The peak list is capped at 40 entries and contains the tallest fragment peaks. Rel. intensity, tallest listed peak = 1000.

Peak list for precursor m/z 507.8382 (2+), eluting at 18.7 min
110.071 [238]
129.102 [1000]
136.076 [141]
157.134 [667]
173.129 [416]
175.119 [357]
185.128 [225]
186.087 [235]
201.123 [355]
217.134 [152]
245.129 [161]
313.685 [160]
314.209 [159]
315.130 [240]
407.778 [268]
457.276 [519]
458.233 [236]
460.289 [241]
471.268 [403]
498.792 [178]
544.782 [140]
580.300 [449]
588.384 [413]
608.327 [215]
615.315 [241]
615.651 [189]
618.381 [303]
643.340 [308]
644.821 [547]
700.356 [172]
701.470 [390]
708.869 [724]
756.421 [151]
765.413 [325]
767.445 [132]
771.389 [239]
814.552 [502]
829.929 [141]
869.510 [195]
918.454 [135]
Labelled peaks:
  175.119 y1
  460.289 y4
  588.384 y5
  701.470 y6
  814.552 y7
  407.778 y7++
  201.123 b2
  314.209 b3
  173.129 a2
Sequences that fit:
1. TVLLKTIAR [99%]
Modifications: none; Elemental formula: C46H87N13O12; Theoretical neutral mass: 1013.6597 Da; Precursor error: +2.1 ppm; Intensity explained: 25%; Backbone bonds with an ion: 5 of 8; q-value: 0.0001; Species: Akkermansia muciniphila; Precursor neutral mass: 1013.662 Da
Probably mixed in: TKNNPVLIGEPGVGK [z=3] - y5 457.276, y7 643.340, y8 756.421, b7 767.445, y9 869.510

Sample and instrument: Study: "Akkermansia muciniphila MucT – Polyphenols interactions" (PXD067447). The biological source of the sample is Akkermansia muciniphila ATCC BAA-835. Conditions of this sample: strain: MucT (ATCC BAA-835); material: cells; medium: basal medium; treatment: vehicle control; time: 21 h. The peptides come from proteins digested with trypsin. Instrument: Orbitrap Exploris 480 (fragmentation by HCD).